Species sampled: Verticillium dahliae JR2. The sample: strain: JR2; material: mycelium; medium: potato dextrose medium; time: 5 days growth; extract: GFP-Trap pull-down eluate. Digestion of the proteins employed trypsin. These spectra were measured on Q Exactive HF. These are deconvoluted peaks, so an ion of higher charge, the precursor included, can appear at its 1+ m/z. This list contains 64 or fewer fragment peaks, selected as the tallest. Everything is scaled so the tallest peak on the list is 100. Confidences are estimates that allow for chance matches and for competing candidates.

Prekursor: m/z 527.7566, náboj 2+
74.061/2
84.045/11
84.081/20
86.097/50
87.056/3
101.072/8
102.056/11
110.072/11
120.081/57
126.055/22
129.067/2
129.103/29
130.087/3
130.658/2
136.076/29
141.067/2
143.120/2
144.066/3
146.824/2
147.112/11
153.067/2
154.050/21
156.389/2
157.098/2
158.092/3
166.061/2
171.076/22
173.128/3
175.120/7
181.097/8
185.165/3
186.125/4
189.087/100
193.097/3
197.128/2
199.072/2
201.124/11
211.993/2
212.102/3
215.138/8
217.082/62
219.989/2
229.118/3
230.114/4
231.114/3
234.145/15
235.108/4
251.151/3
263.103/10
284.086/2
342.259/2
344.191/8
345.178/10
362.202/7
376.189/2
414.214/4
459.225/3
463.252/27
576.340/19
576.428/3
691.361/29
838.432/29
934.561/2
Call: SEFDITQSK (confident, 99%)
Elemental formula: C45H71N11O18 | Theoretical neutral mass: 1053.4979 Da | Error: +0.8 ppm | Cleavages seen: 7 of 8 | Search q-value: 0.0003 | Precursor neutral mass: 1053.499 Da
Labelled peaks:
74.061/2 imm T
84.045/11 imm E-H2O
84.081/20 imm K-NH3
86.097/50 imm L/I
87.056/3 n/a
101.072/8 imm Q
102.056/11 imm E
110.072/11 n/a
120.081/57 imm F
126.055/22 n/a
129.067/2 n/a
129.103/29 y1-H2O+
130.087/3 y1-NH3+
130.658/2 n/a
136.076/29 n/a
141.067/2 n/a
143.120/2 n/a
144.066/3 n/a
146.824/2 n/a
147.112/11 y1+
153.067/2 n/a
154.050/21 n/a
156.389/2 n/a
157.098/2 n/a
158.092/3 n/a
166.061/2 n/a
171.076/22 n/a
173.128/3 n/a
175.120/7 n/a
181.097/8 n/a
185.165/3 n/a
186.125/4 n/a
189.087/100 a2+
193.097/3 n/a
197.128/2 int. IT-H2O
199.072/2 b2-H2O+
201.124/11 int. DI-CO
211.993/2 n/a
212.102/3 int. TQ-H2O
215.138/8 int. IT
217.082/62 b2+
219.989/2 n/a
229.118/3 int. DI
230.114/4 int. TQ
231.114/3 n/a
234.145/15 y2+
235.108/4 int. FD-CO
251.151/3 n/a
263.103/10 int. FD
284.086/2 n/a
342.259/2 n/a
344.191/8 y3-H2O+
345.178/10 y3-NH3+
362.202/7 y3+
376.189/2 int. FDI
414.214/4 n/a
459.225/3 n/a
463.252/27 y4+
576.340/19 y5+
576.428/3 n/a
691.361/29 y6+
838.432/29 y7+
934.561/2 n/a